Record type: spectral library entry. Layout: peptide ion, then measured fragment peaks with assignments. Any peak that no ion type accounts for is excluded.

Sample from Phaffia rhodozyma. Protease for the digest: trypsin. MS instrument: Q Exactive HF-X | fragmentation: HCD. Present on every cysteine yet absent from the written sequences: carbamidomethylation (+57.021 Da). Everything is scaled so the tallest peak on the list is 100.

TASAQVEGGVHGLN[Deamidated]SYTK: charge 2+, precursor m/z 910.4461
129.102 18 y1-H2O
145.097 35 a2
147.113 31 y1
159.076 35 internal-AS
173.092 64 b2
200.103 34 internal-AQ
242.114 40 b3-H2O
248.160 56 y2
260.124 44 b3
287.135 49 internal-SAQ
313.150 75 b4-H2O
331.161 23 b4
411.224 28 y3
423.199 30 internal-HGLN[Deamidated]
441.210 44 b5-H2O
459.220 39 b5
498.256 100 y4
540.278 29 b6-H2O
558.288 29 b6
613.283 94 y5
726.364 20 y6
783.389 89 y7
824.403 34 y16²⁺
901.444 16 prec-H2O²⁺
920.444 59 y8
1037.496 21 b11
1076.530 20 y10
1133.557 87 y11
1244.586 29 y12-H2O
1262.603 81 y12
1361.667 61 y13
Probability correct: 0.99

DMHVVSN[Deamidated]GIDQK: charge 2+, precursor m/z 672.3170
110.072 66 immonium H
129.102 57 y1-H2O
147.113 42 y1
258.144 30 y2-NH3
275.171 30 y2
384.133 100 b3
483.201 52 b4
549.282 32 y10²⁺
762.359 27 y7
861.431 59 y8
960.496 38 y9
Probability correct: 0.85

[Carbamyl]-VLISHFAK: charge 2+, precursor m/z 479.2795
110.072 16 immonium H
115.087 93 a1
120.081 19 immonium F
129.102 14 y1-H2O
130.086 10 y1-NH3
143.081 96 b1
147.113 21 y1
218.150 8 y2
225.099 14 internal-SH
228.171 7 a2
256.165 48 b2
285.134 11 internal-HF
338.182 13 internal-ISH
351.700 12 y6²⁺
365.218 33 y3
372.166 24 internal-SHF
408.241 15 y7²⁺
443.202 13 internal-SHFA
485.252 16 y4-NH3
502.277 23 y4
589.309 95 y5
702.393 100 y6
815.476 62 y7
Probability correct: 0.85